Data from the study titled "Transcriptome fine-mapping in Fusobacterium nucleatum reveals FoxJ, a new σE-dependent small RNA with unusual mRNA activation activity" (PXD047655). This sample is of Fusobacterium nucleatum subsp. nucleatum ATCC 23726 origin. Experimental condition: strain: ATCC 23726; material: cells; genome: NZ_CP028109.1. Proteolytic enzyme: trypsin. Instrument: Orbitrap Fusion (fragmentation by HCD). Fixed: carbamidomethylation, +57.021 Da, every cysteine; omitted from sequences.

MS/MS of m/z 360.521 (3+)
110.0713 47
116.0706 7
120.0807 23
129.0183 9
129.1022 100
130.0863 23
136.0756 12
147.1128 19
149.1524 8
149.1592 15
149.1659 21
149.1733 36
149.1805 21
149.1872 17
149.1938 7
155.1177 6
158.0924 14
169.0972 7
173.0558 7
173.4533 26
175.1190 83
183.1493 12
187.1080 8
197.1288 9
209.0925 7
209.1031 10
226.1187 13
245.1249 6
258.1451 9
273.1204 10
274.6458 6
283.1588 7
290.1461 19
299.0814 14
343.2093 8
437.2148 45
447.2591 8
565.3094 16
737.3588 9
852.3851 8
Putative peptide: KVDGDKFDR (high)
Modifications: none | Elemental formula: C46H74N14O16 | Calculated mass: 1078.5407 Da | Intensity explained: 33% | Protein: Putative septation protein SpoVG (spoVG, Q8RH88) | Location: 10-18 | Species: Fusobacterium nucleatum | Residues the ladder does not order: K1-V2, G4-D5
Peak annotations:
110.0713 47 unknown
116.0706 7 unknown
120.0807 23 immonium F
129.0183 9 unknown
129.1022 100 unknown
130.0863 23 unknown
136.0756 12 unknown
147.1128 19 unknown
149.1524 8 unknown
149.1592 15 unknown
149.1659 21 unknown
149.1733 36 unknown
149.1805 21 unknown
149.1872 17 unknown
149.1938 7 unknown
155.1177 6 unknown
158.0924 14 y1-17
169.0972 7 unknown
173.0558 7 unknown
173.4533 26 unknown
175.1190 83 y1
183.1493 12 unknown
187.1080 8 unknown
197.1288 9 unknown
209.0925 7 unknown
209.1031 10 unknown
226.1187 13 unknown
245.1249 6 unknown
258.1451 9 unknown
273.1204 10 y2-17
274.6458 6 y4-17(2+)
283.1588 7 y4(2+)
290.1461 19 y2
299.0814 14 unknown
343.2093 8 unknown
437.2148 45 y3
447.2591 8 unknown
565.3094 16 y4
737.3588 9 y6
852.3851 8 y7